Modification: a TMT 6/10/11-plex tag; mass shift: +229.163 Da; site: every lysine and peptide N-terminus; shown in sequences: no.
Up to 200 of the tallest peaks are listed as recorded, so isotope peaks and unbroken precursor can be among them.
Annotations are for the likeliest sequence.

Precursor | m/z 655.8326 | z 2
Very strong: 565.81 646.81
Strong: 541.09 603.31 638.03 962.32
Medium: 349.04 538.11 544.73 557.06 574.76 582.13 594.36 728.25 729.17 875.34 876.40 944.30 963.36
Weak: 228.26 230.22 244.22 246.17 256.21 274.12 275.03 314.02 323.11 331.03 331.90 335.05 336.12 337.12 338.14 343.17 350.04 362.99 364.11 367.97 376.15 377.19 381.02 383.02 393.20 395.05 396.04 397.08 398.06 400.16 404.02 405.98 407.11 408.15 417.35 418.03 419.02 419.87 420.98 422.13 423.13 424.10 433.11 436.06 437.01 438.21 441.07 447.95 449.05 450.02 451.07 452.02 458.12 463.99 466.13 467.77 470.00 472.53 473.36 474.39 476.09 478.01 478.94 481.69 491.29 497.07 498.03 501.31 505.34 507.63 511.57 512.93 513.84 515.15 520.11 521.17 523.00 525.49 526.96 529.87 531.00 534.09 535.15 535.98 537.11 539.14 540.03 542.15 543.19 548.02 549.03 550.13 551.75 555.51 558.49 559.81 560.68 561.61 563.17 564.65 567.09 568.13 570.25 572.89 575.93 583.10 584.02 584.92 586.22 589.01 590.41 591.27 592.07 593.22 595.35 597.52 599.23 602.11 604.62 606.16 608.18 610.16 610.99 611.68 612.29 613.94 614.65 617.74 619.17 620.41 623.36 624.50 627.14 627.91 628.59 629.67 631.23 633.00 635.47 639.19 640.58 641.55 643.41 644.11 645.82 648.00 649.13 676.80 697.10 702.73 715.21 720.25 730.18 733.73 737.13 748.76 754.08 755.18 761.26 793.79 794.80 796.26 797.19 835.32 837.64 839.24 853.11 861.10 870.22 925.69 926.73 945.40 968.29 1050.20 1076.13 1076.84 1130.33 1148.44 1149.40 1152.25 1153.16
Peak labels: 349.04 (y(3)+ +WGS); 436.06 (y(4)+ +S); 728.25 (b(5)+); 875.34 (b(6)+ +F); 962.32 (b(7)+ +S); 1148.44 (b(8)+ +W); 331.03 (y(3)-H2O+); 944.30 (b(7)-H2O+); 646.81 (precursor-H2O++); 350.04 (y(3)+ isotope); 437.01 (y(4)+ isotope); 876.40 (b(6)+ isotope); 963.36 (b(7)+ isotope); 1149.40 (b(8)+ isotope)
Assignment: LDVGNFSWGS
ID confidence: 99%
Chemical formula: C57[13C]4H88N13[15N]O18 | Theoretical neutral mass: 1309.6506 Da | Precursor error: +0.1 ppm | Taxon: Homo sapiens | Observed mass: 1309.651 Da | Cleavage: one end was not made by the enzyme

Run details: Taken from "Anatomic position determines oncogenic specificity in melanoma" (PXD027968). Material from Homo sapiens was analysed. Sample details: strain: WM3918; material: melanoma cells; genotype: CRKL overexpression; extract: anti-V5 immunoprecipitation; multiplexed groups: V5-tagged CRKL bait (6 replicates) and untagged CRKL control (5 replicates). Protein digestion was performed with trypsin. Fragmentation: CID; instrument: Orbitrap Fusion Lumos. Expect fragment mass errors of up to 0.5 m/z.